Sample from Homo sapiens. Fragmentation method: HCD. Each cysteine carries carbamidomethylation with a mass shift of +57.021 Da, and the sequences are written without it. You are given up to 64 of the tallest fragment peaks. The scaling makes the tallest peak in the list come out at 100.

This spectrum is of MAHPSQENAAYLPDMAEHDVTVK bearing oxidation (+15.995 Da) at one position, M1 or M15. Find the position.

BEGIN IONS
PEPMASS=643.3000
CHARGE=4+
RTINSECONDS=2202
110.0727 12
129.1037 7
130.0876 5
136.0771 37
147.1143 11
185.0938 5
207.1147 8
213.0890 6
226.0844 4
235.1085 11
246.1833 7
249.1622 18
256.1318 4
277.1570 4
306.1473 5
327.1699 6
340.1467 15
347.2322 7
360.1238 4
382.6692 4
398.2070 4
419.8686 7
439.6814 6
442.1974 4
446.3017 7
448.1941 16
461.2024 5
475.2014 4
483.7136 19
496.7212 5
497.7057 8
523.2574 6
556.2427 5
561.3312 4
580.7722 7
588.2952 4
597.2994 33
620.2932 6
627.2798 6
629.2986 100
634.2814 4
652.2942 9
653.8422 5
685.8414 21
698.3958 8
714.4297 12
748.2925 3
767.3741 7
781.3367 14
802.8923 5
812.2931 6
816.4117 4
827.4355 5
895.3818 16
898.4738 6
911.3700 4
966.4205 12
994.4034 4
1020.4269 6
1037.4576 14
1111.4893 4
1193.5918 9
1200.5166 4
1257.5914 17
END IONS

The modification is on M15: MAHPSQENAAYLPDM[Oxidation]AEHDVTVK. b9^2 at 483.7136, y11^2 at 629.2986 and y12^2 at 685.8414 will fit M15 but will not fit M1.

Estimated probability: 0.99
Matched peaks: 110.07 -> immonium H | 129.10 -> y1-18 | 130.09 -> y1-17 | 136.08 -> immonium Y | 147.11 -> y1 | 185.09 -> int PS | 207.11 -> int AY-28 | 213.09 -> int PD | 235.11 -> int AY | 246.18 -> y2 | 249.16 -> int YL-28 | 277.16 -> int YL | 306.15 -> int AAY | 340.15 -> b3 | 347.23 -> y3 | 360.12 -> int PDM[Oxidation] | 419.87 -> y11^3 | 439.68 -> b8-17^2 | 442.20 -> int PSQE | 446.30 -> y4 | 448.19 -> b8^2 | 475.20 -> b9-17^2 | 483.71 -> b9^2 | 523.26 -> y9^2 | 556.24 -> int PSQEN | 561.33 -> y5 | 580.77 -> y10^2 | 597.30 -> y11-64^2 | 620.29 -> y11-18^2 | 627.28 -> int PSQENA | 629.30 -> y11^2 | 634.28 -> b6-18 | 652.29 -> b6 | 653.84 -> y12-64^2 | 685.84 -> y12^2 | 698.40 -> y6 | 767.37 -> y13^2 | 781.34 -> b7 | 802.89 -> y14^2 | 827.44 -> y7 | 895.38 -> b8 | 898.47 -> y8 | 966.42 -> b9 | 1020.43 -> b10-17 | 1037.46 -> b10 | 1193.59 -> y11-64 | 1200.52 -> b11 | 1257.59 -> y11